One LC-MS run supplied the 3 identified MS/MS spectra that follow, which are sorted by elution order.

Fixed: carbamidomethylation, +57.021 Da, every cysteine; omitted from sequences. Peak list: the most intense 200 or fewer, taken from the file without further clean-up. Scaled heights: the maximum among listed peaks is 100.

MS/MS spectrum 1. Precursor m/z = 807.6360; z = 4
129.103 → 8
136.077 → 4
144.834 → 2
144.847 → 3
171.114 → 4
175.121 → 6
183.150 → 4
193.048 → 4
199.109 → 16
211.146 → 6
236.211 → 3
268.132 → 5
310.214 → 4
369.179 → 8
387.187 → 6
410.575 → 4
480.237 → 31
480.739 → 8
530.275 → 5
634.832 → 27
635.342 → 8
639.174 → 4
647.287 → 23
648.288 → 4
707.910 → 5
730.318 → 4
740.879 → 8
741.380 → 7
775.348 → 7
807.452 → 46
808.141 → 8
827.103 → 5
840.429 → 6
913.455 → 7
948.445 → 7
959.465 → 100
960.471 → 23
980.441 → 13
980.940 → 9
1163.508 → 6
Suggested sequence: TPSTPQSQHFYQM(+15.99)PTPDPLVPSKPMEDR - 90%
Intensity explained: 72%
Fragment ions:
- 175.121: y1
- 647.287: y5
- 959.465: y8
- 480.237: y8^2
- 634.832: y11^2
- 740.879: y13^2
- 913.455: y16^2
- 199.109: b2
- 387.187: b4
- 775.348: b13^2
- 980.441: b17^2
- 268.132: b3-H2O
- 369.179: b4-H2O
- 171.114: a2
- 183.150: int PL-CO
- 211.146: int PL
- 310.214: int PLV
- 136.077: immonium Y
- 480.739: y8^2+i
- 648.288: y5+i
- 741.380: y13^2+i
- 960.471: y8+i
- 980.940: b17^2+i

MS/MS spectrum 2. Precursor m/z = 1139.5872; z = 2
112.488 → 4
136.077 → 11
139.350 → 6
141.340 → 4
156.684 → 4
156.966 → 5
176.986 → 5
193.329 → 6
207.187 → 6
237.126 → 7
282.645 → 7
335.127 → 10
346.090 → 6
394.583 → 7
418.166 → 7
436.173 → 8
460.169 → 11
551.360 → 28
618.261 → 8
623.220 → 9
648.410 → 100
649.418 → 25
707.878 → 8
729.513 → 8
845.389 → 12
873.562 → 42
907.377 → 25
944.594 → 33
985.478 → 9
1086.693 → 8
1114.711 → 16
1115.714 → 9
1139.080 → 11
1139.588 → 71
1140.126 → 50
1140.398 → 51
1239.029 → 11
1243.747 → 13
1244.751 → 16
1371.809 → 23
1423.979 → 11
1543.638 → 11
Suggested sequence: (+42.01)-EYTDENIQEGLAPKPPPPIK - 90%
Intensity explained: 62%
Fragment ions:
- 551.360: y5
- 648.410: y6
- 873.562: y8
- 944.594: y9
- 1114.711: y11
- 1243.747: y12
- 1371.809: y13
- 335.127: b2
- 436.173: b3
- 907.377: b7
- 418.166: b3-H2O
- 1139.588: parent^2
- 460.169: int TDEN
- 136.077: immonium Y
- 649.418: y6+i
- 1115.714: y11+i
- 1244.751: y12+i

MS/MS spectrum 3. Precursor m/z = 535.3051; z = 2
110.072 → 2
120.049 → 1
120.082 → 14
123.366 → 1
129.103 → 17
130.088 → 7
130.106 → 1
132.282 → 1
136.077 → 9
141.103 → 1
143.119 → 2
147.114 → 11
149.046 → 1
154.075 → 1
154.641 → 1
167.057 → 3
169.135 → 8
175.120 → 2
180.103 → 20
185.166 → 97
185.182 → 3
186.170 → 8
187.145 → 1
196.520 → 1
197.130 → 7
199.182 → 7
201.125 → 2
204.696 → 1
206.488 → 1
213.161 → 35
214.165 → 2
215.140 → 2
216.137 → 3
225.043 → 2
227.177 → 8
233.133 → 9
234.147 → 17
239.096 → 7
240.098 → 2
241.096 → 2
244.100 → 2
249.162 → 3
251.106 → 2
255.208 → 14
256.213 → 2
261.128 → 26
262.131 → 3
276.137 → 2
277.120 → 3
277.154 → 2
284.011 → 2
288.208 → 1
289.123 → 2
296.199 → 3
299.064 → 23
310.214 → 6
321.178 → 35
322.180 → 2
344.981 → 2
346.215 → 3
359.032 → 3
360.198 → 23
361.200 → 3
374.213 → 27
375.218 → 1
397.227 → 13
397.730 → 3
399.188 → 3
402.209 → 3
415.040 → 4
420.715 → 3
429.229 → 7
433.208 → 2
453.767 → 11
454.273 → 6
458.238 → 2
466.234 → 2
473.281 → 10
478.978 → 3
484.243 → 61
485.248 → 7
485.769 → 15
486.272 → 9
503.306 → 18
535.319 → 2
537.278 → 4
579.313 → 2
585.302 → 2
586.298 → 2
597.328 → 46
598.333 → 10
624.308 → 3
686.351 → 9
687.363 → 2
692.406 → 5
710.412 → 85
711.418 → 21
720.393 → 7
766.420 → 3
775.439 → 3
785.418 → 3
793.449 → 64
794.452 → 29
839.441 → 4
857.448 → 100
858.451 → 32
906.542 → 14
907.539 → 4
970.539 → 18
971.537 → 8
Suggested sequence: VLM(+15.99)LLYSSK - 99%
Intensity explained: 79%
Fragment ions:
- 147.114: y1
- 234.147: y2
- 321.178: y3
- 484.243: y4
- 597.328: y5
- 710.412: y6
- 857.448: y7
- 429.229: y7^2
- 970.539: y8
- 485.769: y8^2
- 213.161: b2
- 360.198: b3
- 473.281: b4
- 129.103: y1-H2O
- 130.088: y1-NH3
- 216.137: y2-H2O
- 466.234: y4-H2O
- 579.313: y5-H2O
- 692.406: y6-H2O
- 793.449: y7-CH4SO
- 839.441: y7-H2O
- 397.227: y7-CH4SO^2
- 420.715: y7-NH3^2
- 296.199: b3-CH4SO
- 185.166: a2
- 503.306: parent-CH4SO^2
- 199.182: int LL-CO
- 227.177: int LL
- 233.133: int LM(+15.99)-CO
- 249.162: int LY-CO
- 251.106: int YS
- 261.128: int LM(+15.99)
- 277.154: int LY
- 374.213: int LM(+15.99)L
- 537.278: int M(+15.99)LLY
- 136.077: immonium Y
- 130.106: y1-H2O+i
- 186.170: a2+i
- 214.165: b2+i
- 262.131: int LM(+15.99)+i
- 322.180: y3+i
- 361.200: b3+i
- 375.218: int LM(+15.99)L+i
- 397.730: y7-CH4SO^2+i
- 485.248: y4+i
- 486.272: y8^2+i
- 598.333: y5+i
- 711.418: y6+i
- 794.452: y7-CH4SO+i
- 858.451: y7+i
- 971.537: y8+i

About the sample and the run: The material is from Homo sapiens. For digestion, trypsin was used. Fragmentation = HCD.